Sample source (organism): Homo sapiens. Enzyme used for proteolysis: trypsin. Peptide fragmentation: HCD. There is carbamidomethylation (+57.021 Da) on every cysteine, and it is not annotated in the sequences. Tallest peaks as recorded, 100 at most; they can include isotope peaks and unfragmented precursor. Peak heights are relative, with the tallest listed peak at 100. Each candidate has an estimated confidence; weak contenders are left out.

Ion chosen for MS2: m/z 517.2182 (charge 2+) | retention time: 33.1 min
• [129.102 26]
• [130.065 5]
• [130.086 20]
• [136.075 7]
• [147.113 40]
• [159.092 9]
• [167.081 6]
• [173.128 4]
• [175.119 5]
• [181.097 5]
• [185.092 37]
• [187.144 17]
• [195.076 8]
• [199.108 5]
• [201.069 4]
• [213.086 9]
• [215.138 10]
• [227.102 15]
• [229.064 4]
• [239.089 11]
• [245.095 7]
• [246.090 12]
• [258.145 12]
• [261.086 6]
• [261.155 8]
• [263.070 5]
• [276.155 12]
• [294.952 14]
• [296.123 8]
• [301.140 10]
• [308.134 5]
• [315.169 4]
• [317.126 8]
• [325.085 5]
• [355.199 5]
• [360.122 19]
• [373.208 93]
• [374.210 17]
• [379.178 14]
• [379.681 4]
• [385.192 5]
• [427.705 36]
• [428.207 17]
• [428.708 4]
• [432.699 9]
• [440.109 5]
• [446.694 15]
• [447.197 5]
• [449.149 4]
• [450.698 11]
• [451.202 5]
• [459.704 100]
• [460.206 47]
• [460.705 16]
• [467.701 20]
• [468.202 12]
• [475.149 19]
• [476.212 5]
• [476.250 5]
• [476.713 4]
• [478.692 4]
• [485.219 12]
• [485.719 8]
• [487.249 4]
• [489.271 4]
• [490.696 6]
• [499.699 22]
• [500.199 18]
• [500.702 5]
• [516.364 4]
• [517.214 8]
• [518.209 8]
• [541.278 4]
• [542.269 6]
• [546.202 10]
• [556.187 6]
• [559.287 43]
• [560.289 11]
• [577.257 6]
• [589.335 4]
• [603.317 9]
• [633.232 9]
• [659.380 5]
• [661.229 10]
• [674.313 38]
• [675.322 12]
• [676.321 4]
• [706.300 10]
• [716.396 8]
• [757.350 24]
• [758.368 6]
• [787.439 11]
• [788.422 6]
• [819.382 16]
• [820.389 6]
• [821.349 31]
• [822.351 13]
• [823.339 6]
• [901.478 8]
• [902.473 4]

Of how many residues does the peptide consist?
The peptide has 8 residues.

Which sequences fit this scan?
DPM(ox)DWPEK (prob. 0.99)

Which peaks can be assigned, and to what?
y7 2+ at 459.704, y3 at 373.208, y7 2+ isotope at 460.206, y4 at 559.287, y1 at 147.113, y5 at 674.313, a2 at 185.092, y7-CH4SO 2+ at 427.705, y6 at 821.349, y1-H2O at 129.102, y6-CH4SO at 757.350, y1-NH3 at 130.086, b4 at 475.149, b3 at 360.122, y3 isotope at 374.210, y7-CH4SO 2+ isotope at 428.207, y7 2+ 2nd isotope at 460.705, int PE at 227.102, y6 isotope at 822.351, y2 at 276.155, y2-H2O at 258.145, parent-CH4SO 2+ at 485.219, y5 isotope at 675.322, y4 isotope at 560.289, y7-H2O 2+ at 450.698, int PM(ox)DW at 546.202, b5 at 661.229, a5 at 633.232, immonium W at 159.092, b2 at 213.086, b3-CH4SO at 296.123, parent 2+ at 517.214, b2-H2O at 195.076, parent-CH4SO 2+ isotope at 485.719, int PM(ox) at 245.095, int M(ox)D at 263.070, int PE-CO at 199.108, y7-H2O 2+ isotope at 451.202, y3-H2O at 355.199, int M(ox)DW at 449.149, y7-CH4SO 2+ 2nd isotope at 428.708, y5 2nd isotope at 676.321, y4-H2O at 541.278